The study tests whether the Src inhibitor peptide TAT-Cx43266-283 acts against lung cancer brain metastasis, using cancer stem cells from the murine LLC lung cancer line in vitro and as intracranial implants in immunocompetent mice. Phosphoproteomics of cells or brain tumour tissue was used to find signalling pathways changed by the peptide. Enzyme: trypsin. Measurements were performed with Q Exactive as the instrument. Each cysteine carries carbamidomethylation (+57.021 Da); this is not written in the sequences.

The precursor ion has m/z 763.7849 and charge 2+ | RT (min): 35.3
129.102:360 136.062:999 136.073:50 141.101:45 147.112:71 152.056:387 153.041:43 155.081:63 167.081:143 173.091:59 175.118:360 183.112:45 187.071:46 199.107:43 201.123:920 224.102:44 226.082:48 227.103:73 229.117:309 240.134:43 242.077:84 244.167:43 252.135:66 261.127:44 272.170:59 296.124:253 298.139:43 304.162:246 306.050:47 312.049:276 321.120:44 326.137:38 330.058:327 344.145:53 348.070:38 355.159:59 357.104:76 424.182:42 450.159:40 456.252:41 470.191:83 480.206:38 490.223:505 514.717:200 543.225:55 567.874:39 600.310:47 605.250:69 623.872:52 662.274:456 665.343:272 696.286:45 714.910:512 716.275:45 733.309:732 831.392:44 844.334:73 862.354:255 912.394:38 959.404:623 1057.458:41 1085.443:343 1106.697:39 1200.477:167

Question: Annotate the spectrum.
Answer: 175.12 (y1), 304.16 (y2), 490.22 (y4), 605.25 (y5), 662.27 (y6), 733.31 (y7), 862.35 (y8), 959.40 (y9), 480.21 (y9++), 229.12 (b2), 344.15 (b3), 716.28 (y7-NH3), 844.33 (y8-H2O), 514.72 (y10-H3PO4++), 1085.44 (y11-H3PO4), 543.23 (y11-H3PO4++), 1200.48 (y12-H3PO4), 326.14 (b3-H2O), 470.19 (b5-H3PO4), 696.29 (b7-H3PO4), 201.12 (a2), 187.07 (int GE), 199.11 (int PE-CO), 227.10 (int PE), 298.14 (int PEA), 355.16 (int PEAG)

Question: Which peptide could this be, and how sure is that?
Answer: DLDGS(ph)PEAGDGEER
Posterior probability: 99%

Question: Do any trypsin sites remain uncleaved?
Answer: No missed sites.

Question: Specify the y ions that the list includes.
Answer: y1, y2, y4, y5, y6, y7, y8 and y9.